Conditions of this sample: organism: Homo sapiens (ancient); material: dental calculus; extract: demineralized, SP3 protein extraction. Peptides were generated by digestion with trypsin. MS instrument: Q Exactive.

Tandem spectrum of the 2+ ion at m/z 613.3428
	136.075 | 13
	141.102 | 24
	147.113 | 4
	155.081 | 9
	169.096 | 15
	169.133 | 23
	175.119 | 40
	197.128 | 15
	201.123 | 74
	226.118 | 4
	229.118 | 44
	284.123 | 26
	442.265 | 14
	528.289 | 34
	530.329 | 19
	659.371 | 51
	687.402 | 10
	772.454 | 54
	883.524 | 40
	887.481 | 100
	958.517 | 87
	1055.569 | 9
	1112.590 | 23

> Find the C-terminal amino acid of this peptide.
Arginine, written R.

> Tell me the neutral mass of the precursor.
From (m/z − 1.00728) × 2 we get 1224.671 Da.

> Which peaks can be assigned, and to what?
175.12 y1; 530.33 y4; 659.37 y5; 772.45 y6; 887.48 y7; 958.52 y8; 1055.57 y9; 528.29 y9 2+; 1112.59 y10; 141.10 internal PA-CO; 155.08 internal GP; 169.10 internal PA; 201.12 internal DL-CO; 226.12 internal GPA; 229.12 internal DL; 284.12 internal PAD

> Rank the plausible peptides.
LGPADLEELIR - almost certain

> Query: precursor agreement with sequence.
Theory gives m/z 613.3430; the error is then -0.3 ppm.

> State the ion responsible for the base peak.
You are looking at y7 at m/z 887.481, which corresponds to the last 7 residues (DLEELIR), charge 1+.

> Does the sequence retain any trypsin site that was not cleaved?
Count: 0.